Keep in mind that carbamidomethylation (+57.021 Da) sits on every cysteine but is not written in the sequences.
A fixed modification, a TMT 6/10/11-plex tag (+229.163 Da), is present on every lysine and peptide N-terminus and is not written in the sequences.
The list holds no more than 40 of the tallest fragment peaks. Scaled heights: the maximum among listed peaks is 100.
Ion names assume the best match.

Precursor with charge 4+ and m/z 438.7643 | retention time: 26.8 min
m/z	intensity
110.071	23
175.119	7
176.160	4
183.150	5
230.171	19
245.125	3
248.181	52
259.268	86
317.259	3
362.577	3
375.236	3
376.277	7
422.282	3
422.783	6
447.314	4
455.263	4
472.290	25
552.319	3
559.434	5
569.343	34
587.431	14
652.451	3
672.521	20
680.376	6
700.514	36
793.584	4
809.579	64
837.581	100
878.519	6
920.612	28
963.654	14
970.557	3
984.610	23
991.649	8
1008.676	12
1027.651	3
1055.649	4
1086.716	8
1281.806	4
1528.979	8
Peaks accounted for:
- y1 +R, 175.119
- y3 +LS, 375.236
- y4 +P, 472.290
- y5 +P, 569.343
- b1 +K, 587.431
- b2 +L, 700.514
- b3 +H, 837.581
- b4 +M[Oxidation], 984.610
- b5 +A, 1055.649
- y2-17, 245.125
- y4-17, 455.263
- y5-17, 552.319
- y6-17, 680.376
- b4-64, 920.612
- b5-64, 991.649
- a1, 559.434
- a2, 672.521
- a3, 809.579
- a5, 1027.651
- Imm-H, 110.071
- whole tag, 230.171
Peptide call: KLHM[Oxidation]AQPPLSR [almost certain]
Share of listed intensity explained: 65%; Bond coverage: 9 of 10; Protein: HTH-type transcriptional regulator BsdA (bsdA, P94403); Protein positions: 24-34; Residues the ladder does not order: L9-S10

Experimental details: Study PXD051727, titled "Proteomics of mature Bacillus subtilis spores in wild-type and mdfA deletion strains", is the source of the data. Sample organism: Bacillus subtilis PY79. Peptides were generated by digestion with trypsin. The data come from Orbitrap Fusion.